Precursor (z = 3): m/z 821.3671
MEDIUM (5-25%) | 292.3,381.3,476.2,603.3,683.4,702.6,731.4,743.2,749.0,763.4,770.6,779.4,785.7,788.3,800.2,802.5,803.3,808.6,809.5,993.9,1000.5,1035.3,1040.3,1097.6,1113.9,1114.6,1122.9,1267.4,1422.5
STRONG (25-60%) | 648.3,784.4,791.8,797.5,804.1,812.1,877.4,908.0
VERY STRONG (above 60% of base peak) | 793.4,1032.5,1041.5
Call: GVATM(+15.99)PEIGYDNTGYGGDPAVYQA
Assignment confidence: fairly confident, 90%
Runners-up: -
Theoretical neutral mass: 2461.0744 Da; Intensity explained: 66%; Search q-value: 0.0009; Neutral mass: 2461.079 Da; Residues the ladder does not order: G1-M5, P6-Y10, D11-T13, P19-V21, Q23-A24
Fragment annotation:
y3+: 381.3
b5+: 476.2
y6+: 648.3
b13++: 683.4
y7+: 763.4
b15-H2O++: 784.4
b15++: 793.4
b8-H2O+: 797.5
y8-NH3+: 803.3
y9+: 877.4
b18++: 908.0
b21-H2O++: 1032.5
b10+: 1035.3
y10+: 1040.3
b21++: 1041.5
y11+: 1097.6
b22-H2O++: 1113.9
b22++: 1122.9
b14+: 1422.5

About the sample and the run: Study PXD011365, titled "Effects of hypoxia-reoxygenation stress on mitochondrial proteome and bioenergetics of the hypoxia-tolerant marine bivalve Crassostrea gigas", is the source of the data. Taxonomy: Magallana gigas. Experimental condition: material: gill mitochondria. Digestion protease: trypsin. The spectra were recorded with CID fragmentation. Fragment tolerance: 0.5 m/z.